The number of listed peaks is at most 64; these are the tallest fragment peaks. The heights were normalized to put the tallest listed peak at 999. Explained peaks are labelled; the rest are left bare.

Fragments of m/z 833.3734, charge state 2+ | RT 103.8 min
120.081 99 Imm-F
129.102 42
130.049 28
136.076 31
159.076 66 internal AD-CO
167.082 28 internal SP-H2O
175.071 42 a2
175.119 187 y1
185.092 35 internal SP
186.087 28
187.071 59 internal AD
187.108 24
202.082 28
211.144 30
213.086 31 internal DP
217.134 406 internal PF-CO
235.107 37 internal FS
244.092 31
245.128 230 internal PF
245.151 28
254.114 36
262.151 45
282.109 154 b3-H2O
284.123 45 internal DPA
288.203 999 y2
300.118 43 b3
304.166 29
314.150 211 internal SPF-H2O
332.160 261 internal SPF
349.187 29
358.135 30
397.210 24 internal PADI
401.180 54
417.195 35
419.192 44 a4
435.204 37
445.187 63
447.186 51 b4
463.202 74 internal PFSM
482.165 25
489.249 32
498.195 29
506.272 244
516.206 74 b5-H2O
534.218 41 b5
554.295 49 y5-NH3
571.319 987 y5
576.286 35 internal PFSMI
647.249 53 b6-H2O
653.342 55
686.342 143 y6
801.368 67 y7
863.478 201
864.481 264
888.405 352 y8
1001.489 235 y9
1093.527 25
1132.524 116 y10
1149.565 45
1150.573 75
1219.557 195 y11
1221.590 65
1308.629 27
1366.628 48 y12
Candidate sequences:
* DSPFSMISDDPADIR [firm]
Precursor error: -1.8 ppm
Matched intensity: 76%
Backbone bonds with an ion: 10 of 14
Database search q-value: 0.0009
Measured neutral mass: 1664.732 Da

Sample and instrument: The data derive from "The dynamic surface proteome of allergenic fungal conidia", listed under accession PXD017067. The study profiles surface-exposed and secreted proteins of allergenic fungal conidia by trypsin shaving, comparing the Aspergillus fumigatus surface proteome across growth temperatures and germination stages, and extends the comparison to Alternaria alternata, Penicillium rubens and Cladosporium herbarum. Experimental condition: strain: CEA10; material: resting conidia. The sample was digested using trypsin. What were the spectra measured on? Q Exactive.